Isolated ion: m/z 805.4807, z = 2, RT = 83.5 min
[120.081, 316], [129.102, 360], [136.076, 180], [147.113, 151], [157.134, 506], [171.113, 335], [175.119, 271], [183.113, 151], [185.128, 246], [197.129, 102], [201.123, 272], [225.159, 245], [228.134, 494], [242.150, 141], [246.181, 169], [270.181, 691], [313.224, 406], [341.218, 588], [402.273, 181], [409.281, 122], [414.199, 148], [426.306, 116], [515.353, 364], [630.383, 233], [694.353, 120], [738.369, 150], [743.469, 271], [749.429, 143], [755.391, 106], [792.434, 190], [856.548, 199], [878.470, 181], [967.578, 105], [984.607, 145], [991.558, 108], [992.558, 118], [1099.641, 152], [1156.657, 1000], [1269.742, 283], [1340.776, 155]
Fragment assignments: [(147.113, "y1"), (246.181, "y2"), (402.273, "y4"), (515.353, "y5"), (630.383, "y6"), (743.469, "y7"), (856.548, "y8"), (984.607, "y9"), (1099.641, "y10"), (1156.657, "y11"), (1269.742, "y12"), (1340.776, "y13"), (171.113, "b2"), (270.181, "b3"), (341.218, "b4"), (129.102, "y1-H2O"), (967.578, "y9-NH3"), (313.224, "a4"), (157.134, "int AI-CO"), (185.128, "int AI"), (228.134, "int GVA"), (242.150, "int QI"), (414.199, "int IGDQ")]
Likeliest peptide: IGVAIGDQILDLGVVK, 0.99
Chemical formula: C73H128N18O22
Calculated monoisotopic mass: 1608.9451 Da
Precursor mass error: +1.1 ppm
Cleavages seen: 13 of 15
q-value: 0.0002
Source protein: Fumarylacetoacetase (DPMN_162690, A0A9D4EVE2)
Protein positions: 32-47
Protein's organism: Dreissena polymorpha
Precursor neutral mass: 1608.947 Da

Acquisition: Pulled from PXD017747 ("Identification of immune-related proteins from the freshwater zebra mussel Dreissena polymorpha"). The material is from Dreissena polymorpha. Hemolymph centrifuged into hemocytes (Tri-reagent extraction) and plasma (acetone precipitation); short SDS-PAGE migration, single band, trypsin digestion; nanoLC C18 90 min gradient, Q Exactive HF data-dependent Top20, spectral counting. The peptides result from digestion with trypsin. Data were collected on Q Exactive HF.